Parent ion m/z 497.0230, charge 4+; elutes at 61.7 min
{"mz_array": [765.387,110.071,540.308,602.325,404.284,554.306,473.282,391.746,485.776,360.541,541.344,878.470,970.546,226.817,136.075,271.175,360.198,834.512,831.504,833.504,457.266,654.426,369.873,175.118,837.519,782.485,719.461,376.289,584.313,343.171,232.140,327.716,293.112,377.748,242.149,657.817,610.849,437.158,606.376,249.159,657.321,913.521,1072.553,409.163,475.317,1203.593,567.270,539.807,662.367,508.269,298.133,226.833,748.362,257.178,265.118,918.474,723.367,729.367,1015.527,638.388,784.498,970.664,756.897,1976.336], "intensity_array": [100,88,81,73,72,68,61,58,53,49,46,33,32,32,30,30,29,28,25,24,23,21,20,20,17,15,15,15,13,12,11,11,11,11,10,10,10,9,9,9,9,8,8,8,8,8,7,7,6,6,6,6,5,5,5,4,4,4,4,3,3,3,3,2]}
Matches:
#1 (tmtpro)-VHLQMGHLYELQGR: firm, 99%
PTMs: a TMTpro tag on the N-terminus
Theoretical neutral mass: 1984.0637 Da
Explained intensity: 73%
Bonds covered: 13 of 13
Source protein: Adventurous gliding motility protein U (Bd2374, Q6MKL4)
Protein positions: 107-120
Observed mass: 1984.063 Da
Peak identities: 110.071 (imm. H), 136.075 (imm. Y), 175.118 (y1), 232.140 (y2), 242.149 (LQ internal), 265.118 (YE-CO internal), 271.175 (b2 2+), 293.112 (YE internal), 327.716 (b3 2+), 343.171 (y3-NH3), 360.198 (y3), 369.873 (b7 3+), 376.289 (a1), 391.746 (b4 2+), 404.284 (b1), 457.266 (b5 2+), 473.282 (y4), 485.776 (b6 2+), 508.269 (y8 2+), 541.344 (b2), 554.306 (b7 2+), 584.313 (y5-H2O), 602.325 (y5), 610.849 (b8 2+), 654.426 (b3), 657.321 (y11-H2O 2+), 657.817 (y11-NH3 2+), 748.362 (y6-NH3), 756.897 (b10 2+), 765.387 (y6), 782.485 (b4), 878.470 (y7), 913.521 (b5), 970.546 (b6), 1015.527 (y8), 1072.553 (y9), 1203.593 (y10)

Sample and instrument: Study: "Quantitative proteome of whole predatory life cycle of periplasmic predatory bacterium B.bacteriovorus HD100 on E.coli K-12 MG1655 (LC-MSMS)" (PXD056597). Species: Bdellovibrio bacteriovorus HD100. Sample conditions: strain: HD100 and K-12 MG1655; material: cell pellet; genotype: wild type; medium: Ca/HEPES buffer. Digestion was done with trypsin. Recorded on Orbitrap Fusion Lumos.